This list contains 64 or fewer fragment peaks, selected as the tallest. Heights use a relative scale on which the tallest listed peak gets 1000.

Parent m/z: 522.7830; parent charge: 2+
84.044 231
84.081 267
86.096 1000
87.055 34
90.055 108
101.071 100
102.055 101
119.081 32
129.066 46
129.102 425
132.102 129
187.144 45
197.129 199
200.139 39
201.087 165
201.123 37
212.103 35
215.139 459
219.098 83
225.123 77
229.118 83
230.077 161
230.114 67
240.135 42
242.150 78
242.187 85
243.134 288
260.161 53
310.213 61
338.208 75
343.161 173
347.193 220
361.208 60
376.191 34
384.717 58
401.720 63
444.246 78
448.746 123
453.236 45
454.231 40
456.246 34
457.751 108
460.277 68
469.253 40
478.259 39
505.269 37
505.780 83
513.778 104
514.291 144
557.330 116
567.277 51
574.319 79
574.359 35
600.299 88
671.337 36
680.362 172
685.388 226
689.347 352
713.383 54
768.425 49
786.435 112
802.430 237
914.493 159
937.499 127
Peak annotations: 84.044 = imm(E-H2O), 84.081 = imm(K-NH3), 86.096 = imm(L/I), 87.055 = imm(N), 90.055 = y1, 102.055 = a1, 201.087 = y2-H2O, 201.123 = internal-ID-CO, 215.139 = a2, 219.098 = y2, 225.123 = b2-H2O, 229.118 = internal-ID, 230.077 = internal-DN, 243.134 = b2, 338.208 = b3-H2O, 343.161 = internal-IDN, 347.193 = y3, 401.720 = y7++, 453.236 = b4-H2O, 456.246 = internal-LIDN, 460.277 = y4, 469.253 = b8-H2O++, 478.259 = b8++, 513.778 = prec-H2O++, 567.277 = b5-H2O, 574.319 = y5, 671.337 = y6-H2O, 680.362 = b6-H2O, 689.347 = y6, 802.430 = y7, 937.499 = b8-H2O
First choice: ELIDNLKEA (99%)
PTMs: none; Molecular formula: C45H77N11O17; Precursor mass error: +1.5 ppm; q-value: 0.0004; Protein match: Protein-L-isoaspartate O-methyltransferase domain-containing protein 2 (PCMTD2, Q9NV79); Location: 13-21; Measured neutral mass: 1043.551 Da; Residues whose order the peaks leave open: E1-L2
Likely co-fragmented peptide: KLSDLQTQL [z=2] - 132.102 = y1, 242.187 = b2, 260.161 = y2, 361.208 = y3, 444.246 = b4, 557.330 = b5, 685.388 = b6, 786.435 = b7, 914.493 = b8

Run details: The sample under study is from Homo sapiens. Recorded for this sample: run type: fraction series; strain: SK-N-MC expressing HLA-A*02:01; material: cells; health: Ewing sarcoma; treatment: interferon gamma; dose: 100 IU/mL; time: 24 h; extract: HLA class I peptides (bb7.2 immunoprecipitation); fraction: 7. The workflow contained no protease digestion step. MS2 spectra: HCD, acquired on Orbitrap Fusion.